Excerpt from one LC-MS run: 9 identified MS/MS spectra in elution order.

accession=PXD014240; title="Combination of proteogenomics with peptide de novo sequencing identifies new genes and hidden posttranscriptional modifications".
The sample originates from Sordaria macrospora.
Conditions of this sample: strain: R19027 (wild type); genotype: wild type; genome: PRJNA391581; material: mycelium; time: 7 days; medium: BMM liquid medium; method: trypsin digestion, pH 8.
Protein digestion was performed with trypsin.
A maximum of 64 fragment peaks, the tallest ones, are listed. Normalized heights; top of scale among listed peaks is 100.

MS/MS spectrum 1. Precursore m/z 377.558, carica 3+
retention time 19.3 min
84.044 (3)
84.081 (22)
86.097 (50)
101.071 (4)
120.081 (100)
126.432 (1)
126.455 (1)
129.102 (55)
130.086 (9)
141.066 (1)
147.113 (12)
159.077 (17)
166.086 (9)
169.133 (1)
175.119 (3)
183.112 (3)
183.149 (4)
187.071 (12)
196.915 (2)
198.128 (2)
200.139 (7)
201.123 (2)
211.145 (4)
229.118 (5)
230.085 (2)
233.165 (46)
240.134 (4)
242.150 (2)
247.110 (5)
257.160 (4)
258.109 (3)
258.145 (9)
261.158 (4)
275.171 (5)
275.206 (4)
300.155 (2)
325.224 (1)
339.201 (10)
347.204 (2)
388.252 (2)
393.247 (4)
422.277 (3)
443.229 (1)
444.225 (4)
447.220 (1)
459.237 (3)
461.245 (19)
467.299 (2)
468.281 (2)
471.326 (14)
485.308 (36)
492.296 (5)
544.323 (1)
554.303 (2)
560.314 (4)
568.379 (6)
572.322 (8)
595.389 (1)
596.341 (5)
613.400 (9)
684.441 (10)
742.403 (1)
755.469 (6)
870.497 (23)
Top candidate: FIDAAKPIQK
How sure: confident
Species: Sordaria macrospora | Neutral mass: 1129.652 Da
Identified fragments: imm F 120.081 | y1-H2O 129.102 | imm L/I 86.097 | a2 233.165 | y4 485.308 | y8 870.497 | imm K-NH3 84.081 | internal DA-CO 159.077 | internal DA 187.071 | y1 147.113 | y6 684.441 | internal PIQ 339.201 | y5 613.400 | y2-NH3 258.145 | y1-NH3 130.086 | internal AK 200.139 | y7 755.469 | internal ID 229.118 | y2 275.171 | y9++ 492.296 | imm Q 101.071 | y2-H2O 257.160 | b2 261.158 | internal PI-CO 183.149 | internal PI 211.145 | imm Q-NH3 84.044 | internal DAA 258.109 | internal IDA 300.155 | y3 388.252 | y4-H2O 467.299 | internal ID-CO 201.123 | y4-NH3 468.281 | internal IQ 242.150 | b4 447.220

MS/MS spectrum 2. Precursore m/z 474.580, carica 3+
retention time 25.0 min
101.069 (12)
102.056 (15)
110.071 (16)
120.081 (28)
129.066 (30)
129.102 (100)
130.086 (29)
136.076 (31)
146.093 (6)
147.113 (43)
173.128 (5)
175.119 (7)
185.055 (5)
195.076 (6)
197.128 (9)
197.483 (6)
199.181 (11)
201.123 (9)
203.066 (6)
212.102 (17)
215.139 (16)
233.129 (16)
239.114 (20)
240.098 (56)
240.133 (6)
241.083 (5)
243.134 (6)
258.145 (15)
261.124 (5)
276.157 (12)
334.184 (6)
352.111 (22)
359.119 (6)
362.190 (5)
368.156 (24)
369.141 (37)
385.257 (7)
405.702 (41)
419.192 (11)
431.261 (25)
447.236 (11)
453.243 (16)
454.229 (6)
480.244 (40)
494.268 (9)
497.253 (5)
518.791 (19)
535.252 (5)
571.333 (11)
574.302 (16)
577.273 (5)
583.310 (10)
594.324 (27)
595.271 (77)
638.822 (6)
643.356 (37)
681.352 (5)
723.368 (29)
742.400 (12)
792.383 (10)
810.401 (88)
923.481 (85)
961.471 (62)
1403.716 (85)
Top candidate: QQELLSKDGFEK
How sure: confident
Species: Sordaria macrospora | Neutral mass: 1420.718 Da
Identified fragments: y1-H2O 129.102 | y7 810.401 | y8 923.481 | y5 595.271 | b2-NH3 240.098 | y1 147.113 | y7++ 405.702 | y4 480.244 | b3-NH3 369.141 | y1-NH3 130.086 | y6 723.368 | imm F 120.081 | b5-H2O 594.324 | b3-H2O 368.156 | b2-H2O 239.114 | y9++ 518.791 | y10-H2O++ 574.302 | internal EL-CO 215.139 | y8-H2O++ 453.243 | y2-H2O 258.145 | imm E 102.056 | a1 101.069 | y2 276.157 | y7-H2O 792.383 | y10++ 583.310 | internal LS 201.123 | internal EL 243.134 | y11-NH3++ 638.822 | internal LS-CO 173.128 | y5-H2O 577.273 | y6++ 362.190 | b6-H2O 681.352

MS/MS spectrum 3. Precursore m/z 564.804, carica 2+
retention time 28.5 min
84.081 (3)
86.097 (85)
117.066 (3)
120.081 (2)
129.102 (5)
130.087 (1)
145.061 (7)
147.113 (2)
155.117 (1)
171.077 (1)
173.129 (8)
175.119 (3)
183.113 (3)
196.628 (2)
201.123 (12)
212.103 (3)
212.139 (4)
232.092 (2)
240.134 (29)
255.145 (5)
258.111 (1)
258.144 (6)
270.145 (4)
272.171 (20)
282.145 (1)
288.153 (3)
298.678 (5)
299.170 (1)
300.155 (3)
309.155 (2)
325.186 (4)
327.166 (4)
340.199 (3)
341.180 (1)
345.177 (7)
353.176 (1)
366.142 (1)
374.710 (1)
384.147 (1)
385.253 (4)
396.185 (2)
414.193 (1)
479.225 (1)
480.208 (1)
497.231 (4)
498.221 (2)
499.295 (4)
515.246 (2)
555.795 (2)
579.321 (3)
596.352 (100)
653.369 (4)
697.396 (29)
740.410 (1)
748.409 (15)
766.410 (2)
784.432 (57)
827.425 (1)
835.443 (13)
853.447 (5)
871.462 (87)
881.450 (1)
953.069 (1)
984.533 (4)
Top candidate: GSLSSTPNLPR
How sure: confident
Species: Sordaria macrospora | Neutral mass: 1127.593 Da
Identified fragments: y5 596.352 | y8 871.462 | imm L/I 86.097 | y7 784.432 | b3-H2O 240.134 | y6 697.396 | y2 272.171 | internal SL 201.123 | internal SL-CO 173.129 | b2 145.061 | b4 345.177 | b3 258.144 | y8-H2O 853.447 | y2-NH3 255.145 | y5++ 298.678 | b4-H2O 327.166 | internal PNL 325.186 | y4 499.295 | y3 385.253 | internal SLS-H2O 270.145 | y9 984.533 | y1 175.119 | internal SL-H2O 183.113 | y6-H2O++ 340.199 | a2 117.066 | internal PN 212.103 | y5-NH3 579.321 | internal SLS 288.153 | y7-H2O 766.410 | b6-H2O 515.246 | precursor-H2O++ 555.795 | b5-H2O 414.193

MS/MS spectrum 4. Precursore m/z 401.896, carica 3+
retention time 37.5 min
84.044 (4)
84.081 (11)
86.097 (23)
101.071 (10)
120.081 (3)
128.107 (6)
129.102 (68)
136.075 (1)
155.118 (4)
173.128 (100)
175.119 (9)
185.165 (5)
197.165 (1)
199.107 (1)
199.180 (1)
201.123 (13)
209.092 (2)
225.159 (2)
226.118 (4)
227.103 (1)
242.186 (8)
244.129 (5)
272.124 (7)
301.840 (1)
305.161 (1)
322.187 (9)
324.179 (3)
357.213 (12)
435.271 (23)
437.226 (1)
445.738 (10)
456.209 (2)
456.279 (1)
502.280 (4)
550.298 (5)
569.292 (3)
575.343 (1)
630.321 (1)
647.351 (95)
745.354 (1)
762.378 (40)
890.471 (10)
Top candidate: TVIKDPDLFR
How sure: confident
Species: Sordaria macrospora | Neutral mass: 1202.666 Da
Identified fragments: a2 173.128 | y5 647.351 | y6 762.378 | y3 435.271 | imm L/I 86.097 | b2 201.123 | internal IKD 357.213 | imm K-NH3 84.081 | y7 890.471 | y7++ 445.738 | y1 175.119 | y2 322.187 | internal IK 242.186 | y4 550.298 | internal KD 244.129 | y8++ 502.280 | y5++ 324.179 | imm F 120.081 | internal KDPD 456.209 | y7-NH3++ 437.226 | y6-NH3 745.354 | y2-NH3 305.161 | internal VIKD 456.279 | y5-NH3 630.321

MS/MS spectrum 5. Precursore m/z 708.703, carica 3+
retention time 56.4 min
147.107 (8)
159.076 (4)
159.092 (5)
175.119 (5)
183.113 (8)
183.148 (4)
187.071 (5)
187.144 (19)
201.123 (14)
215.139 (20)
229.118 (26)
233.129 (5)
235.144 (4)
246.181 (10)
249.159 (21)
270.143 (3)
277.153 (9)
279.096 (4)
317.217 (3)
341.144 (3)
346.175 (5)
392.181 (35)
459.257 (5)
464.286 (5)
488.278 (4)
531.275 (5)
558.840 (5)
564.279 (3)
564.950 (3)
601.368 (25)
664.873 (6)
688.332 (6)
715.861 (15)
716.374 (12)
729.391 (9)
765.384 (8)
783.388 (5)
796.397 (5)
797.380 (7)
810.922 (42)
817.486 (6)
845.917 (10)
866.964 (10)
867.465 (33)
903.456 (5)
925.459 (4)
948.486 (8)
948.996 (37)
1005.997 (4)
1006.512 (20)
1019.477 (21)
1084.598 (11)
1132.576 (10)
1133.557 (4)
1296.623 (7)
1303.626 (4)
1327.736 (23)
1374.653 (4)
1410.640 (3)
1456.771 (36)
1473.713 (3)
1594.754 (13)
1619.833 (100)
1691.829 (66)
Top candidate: LDYLYESRPTAVDLGNAVK
How sure: confident
Species: Sordaria macrospora | Neutral mass: 2123.087 Da
Identified fragments: y15 1619.833 | y14 1456.771 | b3 392.181 | b2 229.118 | y6 601.368 | y13 1327.736 | a2 201.123 | y11 1084.598 | y16++ 866.964 | y2 246.181 | y17++ 948.486 | y5 488.278 | y18++ 1005.997 | internal PTA 270.143 | y3 317.217

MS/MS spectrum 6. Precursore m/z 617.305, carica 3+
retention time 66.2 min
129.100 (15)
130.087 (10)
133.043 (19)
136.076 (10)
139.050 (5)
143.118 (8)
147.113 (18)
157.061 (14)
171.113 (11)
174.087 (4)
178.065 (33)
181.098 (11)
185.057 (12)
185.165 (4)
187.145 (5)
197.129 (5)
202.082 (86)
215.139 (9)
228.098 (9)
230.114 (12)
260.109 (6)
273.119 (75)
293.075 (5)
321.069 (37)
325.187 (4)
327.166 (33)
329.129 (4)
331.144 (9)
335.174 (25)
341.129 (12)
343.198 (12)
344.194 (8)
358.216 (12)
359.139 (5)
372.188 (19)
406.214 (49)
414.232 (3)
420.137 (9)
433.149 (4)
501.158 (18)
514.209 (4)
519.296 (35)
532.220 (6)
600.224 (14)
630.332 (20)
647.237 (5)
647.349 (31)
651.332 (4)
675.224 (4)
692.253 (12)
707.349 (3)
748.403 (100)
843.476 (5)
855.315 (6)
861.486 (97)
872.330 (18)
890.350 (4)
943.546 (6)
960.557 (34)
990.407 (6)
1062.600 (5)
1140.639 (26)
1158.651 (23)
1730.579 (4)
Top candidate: SNAVC[Carbamidomethyl]C[Carbamidomethyl]PTVLTQLAGMK
How sure: confident
Species: Sordaria macrospora | Neutral mass: 1848.893 Da
Identified fragments: y7 748.403 | y8 861.486 | b2 202.082 | b3 273.119 | y4 406.214 | internal C[Carbamidomethyl]C[Carbamidomethyl] 321.069 | y5 519.296 | y9 960.557 | y6 647.349 | y11-H2O 1140.639 | y3 335.174 | y11 1158.651 | y6-NH3 630.332 | imm C(cam) 133.043 | b4 372.188 | y1 147.113 | internal TQ 230.114 | internal C[Carbamidomethyl]PT-H2O 341.129 | b2-NH3 185.057 | internal LTQ 343.198 | b6 692.253 | internal AV 171.113 | y1-NH3 130.087 | internal VC[Carbamidomethyl]C[Carbamidomethyl] 420.137 | internal AVC[Carbamidomethyl] 331.144 | internal LT 215.139 | a4 344.194 | internal AV-CO 143.118 | internal VC[Carbamidomethyl] 260.109 | b5 532.220 | y8-H2O 843.476 | internal LT-CO 187.145 | internal C[Carbamidomethyl]PT 359.139 | internal C[Carbamidomethyl]C[Carbamidomethyl]-CO 293.075 | internal LT-H2O 197.129 | a2 174.087 | internal LTQ-H2O 325.187 | b6-NH3 675.224 | b8 890.350 | y12-NH3++ 651.332 | b5-H2O 514.209 | internal TQLA 414.232

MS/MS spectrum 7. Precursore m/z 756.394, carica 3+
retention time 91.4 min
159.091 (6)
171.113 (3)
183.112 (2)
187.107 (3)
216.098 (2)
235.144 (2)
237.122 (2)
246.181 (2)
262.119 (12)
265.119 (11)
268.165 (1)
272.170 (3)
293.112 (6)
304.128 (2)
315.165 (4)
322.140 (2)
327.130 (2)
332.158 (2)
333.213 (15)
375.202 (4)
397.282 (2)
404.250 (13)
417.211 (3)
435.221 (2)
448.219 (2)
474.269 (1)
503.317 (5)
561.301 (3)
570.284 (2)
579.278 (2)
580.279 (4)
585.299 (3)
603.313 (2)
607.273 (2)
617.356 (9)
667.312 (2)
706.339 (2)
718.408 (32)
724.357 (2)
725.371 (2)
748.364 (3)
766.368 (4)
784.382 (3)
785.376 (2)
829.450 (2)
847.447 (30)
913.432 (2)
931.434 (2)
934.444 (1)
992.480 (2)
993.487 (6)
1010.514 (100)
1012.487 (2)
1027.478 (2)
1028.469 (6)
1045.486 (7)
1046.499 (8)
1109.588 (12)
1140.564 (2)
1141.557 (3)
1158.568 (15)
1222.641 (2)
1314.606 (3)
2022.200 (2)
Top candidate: LGYTYSVFNLVYETNVASVK
How sure: confident
Species: Sordaria macrospora | Neutral mass: 2266.160 Da
Identified fragments: y9 1010.514 | y7 718.408 | y8 847.447 | y3 333.213 | b10 1158.568 | y4 404.250 | y10 1109.588 | internal FN 262.119 | internal YT 265.119 | y6 617.356 | b9 1045.486 | internal YE 293.112 | b9-NH3 1028.469 | y9-NH3 993.487 | y5 503.317 | internal FNL 375.202 | b5-H2O 580.279 | b7-H2O 766.368 | internal TNV 315.165 | b7 784.382 | b10-NH3 1141.557 | internal SV 187.107 | b4-H2O 417.211 | b2 171.113 | y2 246.181 | b10-H2O 1140.564 | internal SVFN 448.219 | b9-H2O 1027.478 | b8-H2O 913.432 | internal YT-CO 237.122 | internal GYT 322.140 | internal GYT-H2O 304.128 | b4 435.221 | y11-NH3++ 603.313 | b6-H2O 667.312 | internal TN 216.098 | y8-H2O 829.450 | internal VFNL 474.269

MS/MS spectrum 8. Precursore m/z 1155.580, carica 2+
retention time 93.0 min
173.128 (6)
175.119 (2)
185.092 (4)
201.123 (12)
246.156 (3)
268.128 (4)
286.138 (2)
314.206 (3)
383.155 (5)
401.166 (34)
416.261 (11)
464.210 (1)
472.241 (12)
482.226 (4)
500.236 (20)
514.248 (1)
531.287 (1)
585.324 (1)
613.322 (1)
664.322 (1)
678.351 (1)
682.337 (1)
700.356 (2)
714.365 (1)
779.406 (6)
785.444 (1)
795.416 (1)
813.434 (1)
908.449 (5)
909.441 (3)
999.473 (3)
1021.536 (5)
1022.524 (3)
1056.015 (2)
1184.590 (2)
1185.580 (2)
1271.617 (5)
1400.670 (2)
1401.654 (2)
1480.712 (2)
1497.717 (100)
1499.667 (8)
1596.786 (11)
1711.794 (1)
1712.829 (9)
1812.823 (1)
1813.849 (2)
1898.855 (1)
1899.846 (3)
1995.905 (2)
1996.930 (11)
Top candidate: SLLPSTDVPESYIETFDAVAR
How sure: confident
Species: Sordaria macrospora | Neutral mass: 2309.145 Da
Identified fragments: y13 1497.717 | internal PSTD 401.166 | internal PSTDV 500.236 | b2 201.123 | y18 1996.930 | y4 416.261 | y14 1596.786 | y7 779.406 | a2 173.128 | y8 908.449 | y11 1271.617 | y9 1021.536 | internal PST-H2O 268.128 | internal PS 185.092 | b3 314.206 | y2 246.156 | internal PST 286.138 | y1 175.119 | y12 1400.670 | y13-NH3 1480.712 | y10 1184.590 | b8 813.434 | a8 785.444 | y15 1711.794 | y6 678.351 | y5 531.287 | b7 714.365 | b8-H2O 795.416

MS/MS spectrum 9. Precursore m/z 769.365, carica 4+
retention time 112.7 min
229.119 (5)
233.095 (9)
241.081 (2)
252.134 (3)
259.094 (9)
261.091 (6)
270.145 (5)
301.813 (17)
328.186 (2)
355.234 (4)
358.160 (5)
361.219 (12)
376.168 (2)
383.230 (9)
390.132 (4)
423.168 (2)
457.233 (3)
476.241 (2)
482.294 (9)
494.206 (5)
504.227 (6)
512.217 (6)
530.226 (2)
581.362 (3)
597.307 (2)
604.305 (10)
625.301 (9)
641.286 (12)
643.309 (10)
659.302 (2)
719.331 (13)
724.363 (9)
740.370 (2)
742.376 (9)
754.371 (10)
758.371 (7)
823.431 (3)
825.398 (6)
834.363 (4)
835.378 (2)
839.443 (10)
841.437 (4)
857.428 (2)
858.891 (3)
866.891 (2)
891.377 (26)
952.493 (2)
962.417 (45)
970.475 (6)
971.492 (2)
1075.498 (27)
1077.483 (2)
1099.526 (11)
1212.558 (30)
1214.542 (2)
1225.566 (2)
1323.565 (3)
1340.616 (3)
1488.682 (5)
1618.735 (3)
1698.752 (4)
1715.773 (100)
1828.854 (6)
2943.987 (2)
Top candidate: EMPTAIVVEEM[Oxidation]IPMFQHLAGDDQDSVR
How sure: confident
Species: Sordaria macrospora | Neutral mass: 3073.431 Da
Identified fragments: y15 1715.773 | y9 962.417 | y11 1212.558 | y10 1075.498 | y8 891.377 | y6 719.331 | internal PMFQH 641.286 | y3 361.219 | b10 1099.526 | y5 604.305 | internal PMFQHL 754.371 | b6 643.309 | b7 742.376 | internal PTAI 383.230 | internal PTAIV 482.294 | b6-H2O 625.301 | a2 233.095 | b7-H2O 724.363 | internal EE 259.094 | b2 261.091 | b9 970.475 | b5-H2O 512.217 | y16 1828.854 | internal PMFQ 504.227 | internal VE 229.119 | internal VEE 358.160 | internal PTA 270.145 | b8 841.437 | y15-NH3 1698.752 | y7 834.363 | y14 1618.735 | b8-H2O 823.431 | internal PTA-H2O 252.134 | y12 1340.616 | internal PTAIVV 581.362 | internal PMF 376.168 | y17+++ 659.302 | internal EE-H2O 241.081 | internal VVE 328.186 | y4 476.241 | b5 530.226